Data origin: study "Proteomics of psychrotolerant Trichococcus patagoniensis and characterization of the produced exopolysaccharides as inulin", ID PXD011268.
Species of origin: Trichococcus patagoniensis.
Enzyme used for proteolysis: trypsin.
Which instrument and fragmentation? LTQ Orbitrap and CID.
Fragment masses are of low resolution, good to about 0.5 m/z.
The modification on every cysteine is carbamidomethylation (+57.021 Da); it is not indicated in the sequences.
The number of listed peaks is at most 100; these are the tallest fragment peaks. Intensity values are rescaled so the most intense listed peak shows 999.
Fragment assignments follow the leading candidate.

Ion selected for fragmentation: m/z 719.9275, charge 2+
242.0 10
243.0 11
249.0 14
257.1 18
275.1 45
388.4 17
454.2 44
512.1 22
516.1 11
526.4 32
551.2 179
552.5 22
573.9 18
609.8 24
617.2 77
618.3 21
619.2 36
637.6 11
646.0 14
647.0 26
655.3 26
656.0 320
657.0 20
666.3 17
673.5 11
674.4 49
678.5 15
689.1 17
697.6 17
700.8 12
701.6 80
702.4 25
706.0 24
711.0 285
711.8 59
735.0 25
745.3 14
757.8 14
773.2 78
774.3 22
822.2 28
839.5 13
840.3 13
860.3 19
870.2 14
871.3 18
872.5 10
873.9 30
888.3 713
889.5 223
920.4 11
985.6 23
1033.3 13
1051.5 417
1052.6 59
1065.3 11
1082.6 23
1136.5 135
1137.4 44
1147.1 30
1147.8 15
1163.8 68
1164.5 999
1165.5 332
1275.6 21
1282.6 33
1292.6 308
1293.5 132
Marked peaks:
ion	m/z
y2	275.1
b4	454.2
y4	551.2
b5	617.2
b5 13C	618.3
y5	666.3
b6	674.4
precursor-H2O(2+)	711.0
y7	822.2
b8	888.3
b8 13C	889.5
b9	1051.5
b9 13C	1052.6
a10	1136.5
b10	1164.5
b10 13C	1165.5
b11-NH3	1275.6
y11	1282.6
b11	1292.6
b11 13C	1293.5
Call: RIALYGVDYLKK
Estimated confidence: 99%
Calculated monoisotopic mass: 1437.8344 Da; Error: +4.2 ppm; Backbone bonds with an ion: 9 of 11; Protein match: Formate acetyltransferase (C8U37_10680, A0A2T5IM95); Residues: 177-188; Taxon: Trichococcus patagoniensis; Observed mass: 1437.840 Da; Residues the ladder does not order: I2-L4